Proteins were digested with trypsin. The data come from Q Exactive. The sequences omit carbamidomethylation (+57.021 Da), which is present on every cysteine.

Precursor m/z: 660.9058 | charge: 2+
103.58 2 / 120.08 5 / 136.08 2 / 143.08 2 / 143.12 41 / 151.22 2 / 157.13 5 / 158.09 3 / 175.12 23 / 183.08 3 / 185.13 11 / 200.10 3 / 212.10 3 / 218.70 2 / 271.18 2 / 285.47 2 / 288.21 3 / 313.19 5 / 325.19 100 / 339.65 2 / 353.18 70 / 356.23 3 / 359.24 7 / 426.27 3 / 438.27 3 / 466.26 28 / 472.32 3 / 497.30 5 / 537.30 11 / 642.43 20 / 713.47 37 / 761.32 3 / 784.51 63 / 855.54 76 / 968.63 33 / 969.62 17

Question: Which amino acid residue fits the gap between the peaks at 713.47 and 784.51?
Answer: The spacing of 71.04 matches alanine (A), whose residue mass is 71.04.

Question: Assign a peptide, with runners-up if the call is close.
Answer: [-17.0265]-QAGILAAAGLIALR
Assignment confidence: high, 99%

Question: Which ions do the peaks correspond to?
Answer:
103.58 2 n/a / 120.08 5 n/a / 136.08 2 n/a / 143.08 2 int AA / 143.12 41 n/a / 151.22 2 n/a / 157.13 5 int LA-CO / 158.09 3 y1-NH3 / 175.12 23 y1 / 183.08 3 b2 / 185.13 11 int LA / 200.10 3 int AAG / 212.10 3 a3 / 218.70 2 n/a / 271.18 2 y2-NH3 / 285.47 2 n/a / 288.21 3 y2 / 313.19 5 int AAGL / 325.19 100 a4 / 339.65 2 n/a / 353.18 70 b4 / 356.23 3 n/a / 359.24 7 y3 / 426.27 3 n/a / 438.27 3 n/a / 466.26 28 b5 / 472.32 3 y4 / 497.30 5 n/a / 537.30 11 b6 / 642.43 20 y6 / 713.47 37 y7 / 761.32 3 n/a / 784.51 63 y8 / 855.54 76 y9 / 968.63 33 y10 / 969.62 17 n/a

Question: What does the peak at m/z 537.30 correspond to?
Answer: You are looking at b6 at m/z 537.30, which corresponds to the first 6 residues (QAGILA), charge 1+.

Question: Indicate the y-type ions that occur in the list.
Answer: y1, y2, y3, y4, y6, y7, y8, y9 and y10.

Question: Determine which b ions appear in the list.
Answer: b2, b4, b5 and b6.

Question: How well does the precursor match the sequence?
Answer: The theoretical m/z is 660.9035, which gives an error of +3.4 ppm.